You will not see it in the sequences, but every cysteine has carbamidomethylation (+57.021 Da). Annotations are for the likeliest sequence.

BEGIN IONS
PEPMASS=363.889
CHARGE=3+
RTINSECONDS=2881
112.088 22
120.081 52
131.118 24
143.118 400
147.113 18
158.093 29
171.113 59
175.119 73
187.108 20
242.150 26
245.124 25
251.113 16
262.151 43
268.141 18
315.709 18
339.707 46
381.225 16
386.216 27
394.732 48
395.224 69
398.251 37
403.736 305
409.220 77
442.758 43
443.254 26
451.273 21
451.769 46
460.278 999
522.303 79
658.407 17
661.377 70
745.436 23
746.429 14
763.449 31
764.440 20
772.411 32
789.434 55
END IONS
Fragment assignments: 175.119 = y1; 262.151 = y2; 409.220 = y3; 522.303 = y4; 339.707 = y5^2; 403.736 = y6^2; 460.278 = y7^2; 171.113 = b2; 158.093 = y1-NH3; 245.124 = y2-NH3; 661.377 = y5-NH3; 789.434 = y6-NH3; 394.732 = y6-H2O^2; 451.273 = y7-H2O^2; 451.769 = y7-NH3^2; 143.118 = a2; 242.150 = int LQ; 398.251 = int LQR; 112.088 = immonium R-NH3; 120.081 = immonium F
Rank 1: GLLQRLFSR
Confidence: 99%
Mods: none
Calculated mass: 1088.6455 Da
Matched intensity: 85%
Bond coverage: 7 of 8
From protein: G protein-coupled receptor kinase 6 (GRK6, P43250)
Species: Homo sapiens
Neutral mass: 1088.645 Da
Order taken from the database: G1-L2

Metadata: The sample is from Homo sapiens. Enzymatic digestion was performed using trypsin. Fragmented by HCD.